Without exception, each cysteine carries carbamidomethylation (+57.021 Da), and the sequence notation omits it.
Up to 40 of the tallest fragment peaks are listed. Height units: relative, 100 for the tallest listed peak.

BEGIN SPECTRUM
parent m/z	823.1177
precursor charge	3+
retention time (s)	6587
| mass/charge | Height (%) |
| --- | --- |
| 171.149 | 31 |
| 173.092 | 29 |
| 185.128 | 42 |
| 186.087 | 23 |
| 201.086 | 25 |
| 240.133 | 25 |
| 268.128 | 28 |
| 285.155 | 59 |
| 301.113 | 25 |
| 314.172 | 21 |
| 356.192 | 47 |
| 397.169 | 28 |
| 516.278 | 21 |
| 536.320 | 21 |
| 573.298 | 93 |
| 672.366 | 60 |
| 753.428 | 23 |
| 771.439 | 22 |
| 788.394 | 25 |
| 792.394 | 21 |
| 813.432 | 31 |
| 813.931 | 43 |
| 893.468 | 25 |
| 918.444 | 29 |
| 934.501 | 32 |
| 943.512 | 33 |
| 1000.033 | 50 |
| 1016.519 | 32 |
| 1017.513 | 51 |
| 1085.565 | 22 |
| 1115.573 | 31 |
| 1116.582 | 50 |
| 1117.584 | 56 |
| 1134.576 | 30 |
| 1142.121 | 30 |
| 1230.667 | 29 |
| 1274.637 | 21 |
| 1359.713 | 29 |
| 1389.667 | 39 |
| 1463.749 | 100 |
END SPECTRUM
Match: AINGITIAIHPGEFVYVVGPSGAGK
Match probability: 0.90
PTMs: none
Formula: C114H179N29O32
Monoisotopic mass: 2466.3271 Da
Share of listed intensity explained: 41%
Bonds covered: 9 of 24
Protein match: Cell division ATP-binding protein FtsE (ftsE, A0ABM5M1H9)
Position in protein: 17-41
Organism: Bacillus atrophaeus
Neutral mass: 2466.331 Da
Order not shown by the fragments: A1-I2, N3-G4, T6-H10, P11-V15, P20-K25
Matched peaks:
- 516.278: y6
- 573.298: y7
- 672.366: y8
- 771.439: y9
- 934.501: y10
- 1463.749: y15
- 1000.033: y20^2
- 185.128: b2
- 356.192: b4
- 753.428: y9-18
- 792.394: y16-17^2
- 186.087: internal GAG
- 285.155: internal ING

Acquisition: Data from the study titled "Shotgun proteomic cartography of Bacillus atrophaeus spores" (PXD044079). The sample is from Bacillus atrophaeus ATCC 9372. Recorded for this sample: strain: ATCC 9372; material: spores; extract: SDS-PAGE single band, trypsin digest. The enzyme used for digestion was trypsin. Acquired on Q Exactive HF.